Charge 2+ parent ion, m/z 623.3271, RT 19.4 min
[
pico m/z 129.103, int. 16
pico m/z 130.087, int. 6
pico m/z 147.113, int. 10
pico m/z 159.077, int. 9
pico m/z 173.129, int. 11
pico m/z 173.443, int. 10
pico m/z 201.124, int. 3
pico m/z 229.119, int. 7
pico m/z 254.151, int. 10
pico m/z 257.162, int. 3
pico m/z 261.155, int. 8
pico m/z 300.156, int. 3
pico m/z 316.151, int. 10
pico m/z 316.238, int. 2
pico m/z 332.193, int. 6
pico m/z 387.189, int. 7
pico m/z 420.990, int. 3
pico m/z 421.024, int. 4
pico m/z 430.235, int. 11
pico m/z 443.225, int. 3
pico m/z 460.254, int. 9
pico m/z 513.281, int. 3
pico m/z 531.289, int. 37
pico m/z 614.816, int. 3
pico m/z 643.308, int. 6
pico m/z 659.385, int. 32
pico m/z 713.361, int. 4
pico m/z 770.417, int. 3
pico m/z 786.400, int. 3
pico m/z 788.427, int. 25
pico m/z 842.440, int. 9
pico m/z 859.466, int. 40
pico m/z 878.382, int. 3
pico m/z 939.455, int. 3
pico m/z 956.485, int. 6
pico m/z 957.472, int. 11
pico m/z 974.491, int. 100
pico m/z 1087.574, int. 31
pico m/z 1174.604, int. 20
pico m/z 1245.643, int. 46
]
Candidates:
  ASLDAEKAQGQK | 99%
Modified residues: none
Chemical formula: C51H88N16O20
Error: +2.9 ppm
Share of listed intensity explained: 91%
Backbone bonds with an ion: 10 of 11
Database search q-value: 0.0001
Observed mass: 1244.640 Da
Interpreted peaks: 147.11 is y1+ +K | 332.19 is y3+ +GQ | 460.25 is y4+ +Q | 531.29 is y5+ +A | 659.39 is y6+ +K | 788.43 is y7+ +E | 859.47 is y8+ +A | 430.24 is y8++ | 974.49 is y9+ +D | 1087.57 is y10+ +L | 1174.60 is y11+ +S | 159.08 is b2+ +AS | 387.19 is b4+ +LD | 786.40 is b8+ | 129.10 is y1-H2O+ | 130.09 is y1-NH3+ | 257.16 is y2-H2O+ | 443.23 is y4-NH3+ | 770.42 is y7-H2O+ | 842.44 is y8-NH3+ | 956.49 is y9-H2O+ | 957.47 is y9-NH3+ | 254.15 is b3-H2O+ | 614.82 is precursor-NH3++ | 1245.64 is precursor+ | 173.13 is internal SL-CO | 201.12 is internal SL | 229.12 is internal LD | 300.16 is internal LDA | 316.15 is internal SLD

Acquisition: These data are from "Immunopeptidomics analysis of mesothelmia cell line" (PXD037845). This sample is of Homo sapiens origin. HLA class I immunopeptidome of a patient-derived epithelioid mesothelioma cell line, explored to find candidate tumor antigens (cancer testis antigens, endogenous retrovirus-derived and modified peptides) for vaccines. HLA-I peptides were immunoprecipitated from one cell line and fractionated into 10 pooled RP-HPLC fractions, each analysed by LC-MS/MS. No digest: the peptides were measured without adding a protease. Instrument = Orbitrap Fusion.